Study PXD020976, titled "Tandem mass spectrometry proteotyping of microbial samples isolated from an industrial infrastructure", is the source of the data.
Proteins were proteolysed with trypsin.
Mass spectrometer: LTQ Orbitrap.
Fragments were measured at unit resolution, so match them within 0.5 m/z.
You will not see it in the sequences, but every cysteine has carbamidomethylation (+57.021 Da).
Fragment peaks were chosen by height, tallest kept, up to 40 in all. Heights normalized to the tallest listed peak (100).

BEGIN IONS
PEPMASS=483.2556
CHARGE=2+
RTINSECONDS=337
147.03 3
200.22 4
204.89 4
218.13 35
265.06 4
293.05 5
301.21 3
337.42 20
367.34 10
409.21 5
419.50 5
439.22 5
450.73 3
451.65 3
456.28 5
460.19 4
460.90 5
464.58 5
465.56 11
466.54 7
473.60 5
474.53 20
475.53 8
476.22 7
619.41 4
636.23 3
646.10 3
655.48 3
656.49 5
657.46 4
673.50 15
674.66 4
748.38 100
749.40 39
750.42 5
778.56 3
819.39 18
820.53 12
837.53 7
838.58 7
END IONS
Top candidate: YEGRLEAK
Confidence in the match: 99%
Modified residues: none
Calculated monoisotopic mass: 964.4978 Da
Share of listed intensity explained: 69%
Bonds covered: 5 of 7
Protein: NAD-specific glutamate dehydrogenase (LEL_02317, A0A168I6L0)
Precursor neutral mass: 964.497 Da
Order taken from the database: Y1-E2, G3-R4
Marked peaks: {"y1+": 147.03, "y2-H2O+": 200.22, "y2+": 218.13, "a2+": 265.06, "b2+": 293.05, "y6++": 337.42, "y4+": 460.19, "parent-H2O++": 474.53, "b5+": 619.41, "y6-H2O+": 655.48, "y6+": 673.50, "y6+ isotope": 674.66, "b6+": 748.38, "b6+ isotope": 749.40, "b7+": 819.39, "b7+ isotope": 820.53}